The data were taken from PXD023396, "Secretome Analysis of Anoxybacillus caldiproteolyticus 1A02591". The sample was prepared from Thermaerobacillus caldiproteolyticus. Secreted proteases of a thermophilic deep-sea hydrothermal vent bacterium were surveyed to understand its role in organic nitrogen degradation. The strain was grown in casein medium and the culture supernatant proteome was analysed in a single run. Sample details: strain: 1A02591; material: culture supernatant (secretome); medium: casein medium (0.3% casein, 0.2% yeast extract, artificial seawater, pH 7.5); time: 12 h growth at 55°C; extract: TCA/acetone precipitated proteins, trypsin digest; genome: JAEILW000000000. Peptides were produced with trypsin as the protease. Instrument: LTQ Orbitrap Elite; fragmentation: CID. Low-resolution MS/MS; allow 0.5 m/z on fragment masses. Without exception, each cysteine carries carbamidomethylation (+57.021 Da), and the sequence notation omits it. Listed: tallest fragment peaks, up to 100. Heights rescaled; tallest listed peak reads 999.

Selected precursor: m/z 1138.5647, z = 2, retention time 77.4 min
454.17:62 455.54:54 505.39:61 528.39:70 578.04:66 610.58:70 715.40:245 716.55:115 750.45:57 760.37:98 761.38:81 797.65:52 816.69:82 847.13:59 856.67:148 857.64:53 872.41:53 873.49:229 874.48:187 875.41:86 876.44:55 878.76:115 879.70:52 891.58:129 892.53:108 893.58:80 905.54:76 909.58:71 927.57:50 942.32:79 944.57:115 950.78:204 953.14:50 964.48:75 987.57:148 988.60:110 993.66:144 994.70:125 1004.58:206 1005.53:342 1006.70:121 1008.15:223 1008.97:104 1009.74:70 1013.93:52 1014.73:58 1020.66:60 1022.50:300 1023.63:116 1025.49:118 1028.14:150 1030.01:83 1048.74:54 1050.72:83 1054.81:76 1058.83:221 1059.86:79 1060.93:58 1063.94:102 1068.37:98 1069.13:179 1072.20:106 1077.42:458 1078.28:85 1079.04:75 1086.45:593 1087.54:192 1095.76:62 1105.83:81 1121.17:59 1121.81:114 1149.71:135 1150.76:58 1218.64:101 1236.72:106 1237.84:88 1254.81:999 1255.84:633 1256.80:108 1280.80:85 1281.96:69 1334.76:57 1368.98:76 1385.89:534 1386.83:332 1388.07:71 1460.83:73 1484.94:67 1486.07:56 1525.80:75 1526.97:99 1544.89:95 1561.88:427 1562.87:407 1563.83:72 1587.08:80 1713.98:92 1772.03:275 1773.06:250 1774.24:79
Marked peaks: [(1254.81, "y12"), (1255.84, "y12 M+1"), (1086.45, "b20 2+"), (1385.89, "y13"), (1561.88, "b14"), (1562.87, "b14 M+1"), (1005.53, "b9-NH3"), (1386.83, "y13 M+1"), (1022.50, "b9"), (1772.03, "b16"), (1773.06, "b16 M+1"), (715.40, "y7"), (873.49, "b8-H2O"), (1008.15, "b18 2+"), (1058.83, "y10"), (1004.58, "b9-H2O"), (950.78, "b17 2+"), (891.58, "b8"), (1006.70, "b9-NH3 M+1"), (1023.63, "b9 M+1"), (716.55, "y7 M+1"), (944.57, "y9"), (1236.72, "y12-H2O"), (1218.64, "b11"), (1544.89, "b14-NH3"), (1713.98, "y16"), (1237.84, "y12-H2O M+1"), (816.69, "y8"), (1059.86, "y10 M+1"), (1460.83, "b13"), (1484.94, "y14"), (505.39, "y5"), (1486.07, "y14 M+1"), (927.57, "y9-NH3")]
Top candidate: INGYDQTVMPVNKTPIQDGVS
Posterior probability: 0.99
PTMs: none; Elemental formula: C98H158N26O34S; Theoretical neutral mass: 2275.1154 Da; Precursor mass error: -0.3 ppm; Protein match: Germination protein M (HNR31_000457, A0A7V9Z4C2); Location: 183-203